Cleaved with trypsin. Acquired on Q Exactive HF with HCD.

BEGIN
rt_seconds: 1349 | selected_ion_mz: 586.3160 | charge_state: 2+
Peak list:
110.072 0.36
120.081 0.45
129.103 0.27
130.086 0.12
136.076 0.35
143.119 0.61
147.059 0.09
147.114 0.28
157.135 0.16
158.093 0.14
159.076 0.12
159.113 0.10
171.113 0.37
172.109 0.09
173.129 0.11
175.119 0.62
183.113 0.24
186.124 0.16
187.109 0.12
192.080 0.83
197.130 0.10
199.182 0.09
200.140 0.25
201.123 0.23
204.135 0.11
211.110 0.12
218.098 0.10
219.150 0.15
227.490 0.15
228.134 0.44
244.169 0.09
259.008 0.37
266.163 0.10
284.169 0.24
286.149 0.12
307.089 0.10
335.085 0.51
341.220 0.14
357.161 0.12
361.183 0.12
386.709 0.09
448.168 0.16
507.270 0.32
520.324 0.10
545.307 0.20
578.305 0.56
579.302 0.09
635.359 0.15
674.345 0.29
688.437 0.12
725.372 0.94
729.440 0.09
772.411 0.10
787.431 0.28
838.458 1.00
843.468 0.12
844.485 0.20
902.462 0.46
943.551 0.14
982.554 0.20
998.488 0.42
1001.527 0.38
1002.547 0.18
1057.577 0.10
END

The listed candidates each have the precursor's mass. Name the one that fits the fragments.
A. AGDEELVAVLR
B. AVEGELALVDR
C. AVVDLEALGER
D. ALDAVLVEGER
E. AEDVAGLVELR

Chosen: C (AVVDLEALGER). Per candidate, the matched b and y ions number 1 for A, 3 for B, 8 for C, 2 for D and 1 for E.

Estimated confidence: 99%
Labelled peaks:
m/z 143.119: a(2)
m/z 158.093: y(1)-NH3
m/z 171.113: b(2)
m/z 175.119: y(1)
m/z 286.149: y(2)-H2O
m/z 361.183: y(3)
m/z 545.307: y(5)
m/z 674.345: y(6)
m/z 787.431: y(7)
m/z 902.462: y(8)
m/z 1001.527: y(9)